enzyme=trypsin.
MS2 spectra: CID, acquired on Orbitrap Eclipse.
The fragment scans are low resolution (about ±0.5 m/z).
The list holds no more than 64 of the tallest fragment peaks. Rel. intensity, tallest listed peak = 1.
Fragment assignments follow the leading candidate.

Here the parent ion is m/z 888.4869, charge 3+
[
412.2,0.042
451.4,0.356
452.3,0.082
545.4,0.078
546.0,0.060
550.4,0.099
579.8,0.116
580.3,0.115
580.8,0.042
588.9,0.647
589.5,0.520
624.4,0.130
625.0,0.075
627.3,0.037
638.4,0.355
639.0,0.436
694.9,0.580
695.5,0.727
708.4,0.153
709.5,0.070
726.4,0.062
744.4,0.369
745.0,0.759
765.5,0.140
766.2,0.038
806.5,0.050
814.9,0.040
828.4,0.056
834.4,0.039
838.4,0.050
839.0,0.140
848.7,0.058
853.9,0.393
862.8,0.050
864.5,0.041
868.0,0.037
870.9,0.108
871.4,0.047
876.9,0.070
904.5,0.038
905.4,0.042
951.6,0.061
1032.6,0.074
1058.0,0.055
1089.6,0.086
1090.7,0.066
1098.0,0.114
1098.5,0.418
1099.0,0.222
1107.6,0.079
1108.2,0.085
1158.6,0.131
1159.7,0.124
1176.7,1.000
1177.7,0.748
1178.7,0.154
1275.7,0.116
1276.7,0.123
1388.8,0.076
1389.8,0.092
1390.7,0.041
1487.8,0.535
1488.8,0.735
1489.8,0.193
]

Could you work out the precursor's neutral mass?
2662.439 Da, i.e. (m/z − 1.00728) × 3.

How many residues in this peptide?
The peptide has 19 residues.

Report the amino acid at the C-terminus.
Lysine (K).

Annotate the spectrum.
{"1176.7": "y9", "1177.7": "y9 iso1", "588.9": "y9^2", "694.9": "b9^2 or y11^2", "1487.8": "b10", "744.4": "b10^2", "451.4": "y1", "638.4": "y10^2", "708.4": "y4", "765.5": "y5", "1158.6": "y9-H2O", "1275.7": "b8 or y10", "579.8": "y9-H2O^2", "1098.0": "b18-H2O^2", "550.4": "y2", "1089.6": "b7", "452.3": "y1 iso1", "1032.6": "b6", "709.5": "y4 iso1", "1090.7": "b7 iso1", "951.6": "y7", "904.5": "b5"}

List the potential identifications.
[TMTpro]-LDGWQQGWLVPQGEGGTVK[TMTpro]
Confidence: 99%